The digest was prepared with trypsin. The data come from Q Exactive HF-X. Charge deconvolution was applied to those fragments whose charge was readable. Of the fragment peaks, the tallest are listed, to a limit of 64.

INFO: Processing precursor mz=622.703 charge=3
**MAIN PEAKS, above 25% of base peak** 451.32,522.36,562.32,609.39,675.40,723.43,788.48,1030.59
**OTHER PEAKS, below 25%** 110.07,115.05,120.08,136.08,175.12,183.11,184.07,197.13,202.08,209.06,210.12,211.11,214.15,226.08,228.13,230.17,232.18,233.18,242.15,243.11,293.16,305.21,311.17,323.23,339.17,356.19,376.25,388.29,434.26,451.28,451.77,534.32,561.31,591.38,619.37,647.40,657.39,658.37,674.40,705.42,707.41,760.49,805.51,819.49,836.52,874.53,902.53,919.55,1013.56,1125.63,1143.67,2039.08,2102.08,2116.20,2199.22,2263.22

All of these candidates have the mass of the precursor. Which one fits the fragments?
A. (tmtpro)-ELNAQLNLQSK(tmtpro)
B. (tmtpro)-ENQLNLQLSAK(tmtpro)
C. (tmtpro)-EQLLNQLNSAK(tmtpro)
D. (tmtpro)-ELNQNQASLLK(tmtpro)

Selected: C, (tmtpro)-EQLLNQLNSAK(tmtpro).

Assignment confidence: firm
Fragment assignments:
- y1, 451.32
- y2, 522.36
- y3, 609.39
- y4, 723.43
- y5, 836.52
- b1, 434.26
- b2, 562.32
- b3, 675.40
- b4, 788.48
- b5, 902.53
- b6, 1030.59
- b7, 1143.67
- y3-H2O, 591.38
- y4-H2O, 705.42
- y5-NH3, 819.49
- b3-H2O, 657.39
- b3-NH3, 658.37
- b6-NH3, 1013.56
- a2, 534.32
- a3, 647.40
- a4, 760.49
- a5, 874.53
- int NS-H2O, 184.07
- int NS, 202.08
- int QL-CO, 214.15
- int LN, 228.13
- int QL, 242.15
- int NQ, 243.11
- int LNQ, 356.19
- intact tag, 305.21